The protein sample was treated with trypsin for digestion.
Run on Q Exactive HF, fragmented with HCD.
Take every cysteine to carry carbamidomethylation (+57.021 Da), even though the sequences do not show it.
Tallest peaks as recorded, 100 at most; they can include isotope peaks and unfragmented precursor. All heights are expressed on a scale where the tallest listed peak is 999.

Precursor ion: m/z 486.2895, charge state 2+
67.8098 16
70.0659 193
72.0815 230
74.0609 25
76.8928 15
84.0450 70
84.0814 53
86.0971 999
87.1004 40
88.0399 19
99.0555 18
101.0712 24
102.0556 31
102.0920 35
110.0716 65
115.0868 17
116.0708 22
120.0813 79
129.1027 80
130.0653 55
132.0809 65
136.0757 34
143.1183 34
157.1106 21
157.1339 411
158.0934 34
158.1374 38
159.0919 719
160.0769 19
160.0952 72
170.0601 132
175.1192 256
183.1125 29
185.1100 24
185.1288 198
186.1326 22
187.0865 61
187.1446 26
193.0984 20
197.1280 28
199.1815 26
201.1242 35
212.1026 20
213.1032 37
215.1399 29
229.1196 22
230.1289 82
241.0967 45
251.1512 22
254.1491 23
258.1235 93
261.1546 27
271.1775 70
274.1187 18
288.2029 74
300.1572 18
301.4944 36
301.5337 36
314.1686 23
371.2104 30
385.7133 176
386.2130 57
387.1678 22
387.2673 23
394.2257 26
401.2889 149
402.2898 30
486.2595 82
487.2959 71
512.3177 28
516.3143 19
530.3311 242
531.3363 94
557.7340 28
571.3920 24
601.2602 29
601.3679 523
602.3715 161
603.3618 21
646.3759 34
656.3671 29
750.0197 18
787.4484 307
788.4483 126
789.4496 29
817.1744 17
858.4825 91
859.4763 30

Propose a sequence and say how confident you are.
LAWAEILR [99%]

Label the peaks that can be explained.
86.0971 = imm. L/I; 159.0919 = imm. W; 601.3679 = y5; 157.1339 = a2; 787.4484 = y6; 175.1192 = y1; 530.3311 = y4; 185.1288 = b2; 385.7133 = y6-NH3^2+; 602.3715 = y5 iso1; 401.2889 = y3; 788.4483 = y6 iso1; 531.3363 = y4 iso1; 258.1235 = int(AW); 858.4825 = y7; 230.1289 = int(AW-CO); 288.2029 = y2; 160.0952 = imm. W iso1; 271.1775 = y2-NH3; 84.0450 = imm. E-H2O; 386.2130 = y6-NH3^2+ iso1; 87.1004 = imm. L/I iso1; 158.1374 = a2 iso1; 158.0934 = y1-NH3; 102.0556 = imm. E; 402.2898 = y3 iso1; 371.2104 = b3; 789.4496 = y6 iso2; 512.3177 = y4-H2O; 394.2257 = y6^2+; 387.1678 = int(WAE); 186.1326 = b2 iso1; 157.1106 = y1-H2O

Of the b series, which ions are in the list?
b2 and b3.

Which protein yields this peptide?
PH domain-containing protein (OGH68_05885, A0ABY6I2J3), residues 92 to 99.

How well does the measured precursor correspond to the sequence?
The m/z calculates to 486.2873, so the error is +4.6 ppm.

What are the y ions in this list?
y1, y2, y3, y4, y5, y6 and y7.